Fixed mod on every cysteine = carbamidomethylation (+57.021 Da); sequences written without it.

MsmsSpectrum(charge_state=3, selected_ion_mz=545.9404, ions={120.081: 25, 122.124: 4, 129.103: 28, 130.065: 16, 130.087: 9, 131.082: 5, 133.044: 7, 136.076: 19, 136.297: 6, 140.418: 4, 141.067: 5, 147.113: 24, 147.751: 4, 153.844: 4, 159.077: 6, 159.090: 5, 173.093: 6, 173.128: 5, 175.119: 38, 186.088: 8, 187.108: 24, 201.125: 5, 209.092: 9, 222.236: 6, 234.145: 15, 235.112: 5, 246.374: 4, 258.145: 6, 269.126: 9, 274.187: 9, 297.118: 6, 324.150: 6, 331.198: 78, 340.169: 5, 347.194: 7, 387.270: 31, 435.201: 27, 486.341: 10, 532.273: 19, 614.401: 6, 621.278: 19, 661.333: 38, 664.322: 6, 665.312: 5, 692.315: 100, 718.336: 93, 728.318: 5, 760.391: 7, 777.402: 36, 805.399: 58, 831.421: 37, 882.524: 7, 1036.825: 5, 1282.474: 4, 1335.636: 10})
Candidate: RYDWAILGEGQAEK (confidence 99%)
Molecular formula: C73H110N20O23; Monoisotopic mass: 1634.8053 Da; Mass error: -3.6 ppm; Bonds covered: 8 of 13; Precursor neutral mass: 1634.799 Da
What each peak is: 129.103 [y1-H2O]; 130.087 [y1-NH3]; 136.076 [immonium Y]; 147.113 [y1]; 159.090 [immonium W]; 186.088 [internal GQ]; 258.145 [y2-H2O]; 347.194 [y3]; 435.201 [b3]; 532.273 [y5]; 621.278 [b4]; 664.322 [a5]; 692.315 [b5]; 718.336 [y7]; 777.402 [a6]; 805.399 [b6]; 831.421 [y8]

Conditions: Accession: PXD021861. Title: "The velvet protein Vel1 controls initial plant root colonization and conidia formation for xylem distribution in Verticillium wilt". Species of origin: Verticillium dahliae JR2. Sample conditions: strain: JR2; material: mycelium; medium: potato dextrose medium; time: 72 h growth; extract: GFP-Trap affinity pull-down. The proteins were cleaved with trypsin. MS/MS acquired on Q Exactive HF. Fragment m/z values are singly charged equivalents where a charge could be assigned, and as recorded otherwise.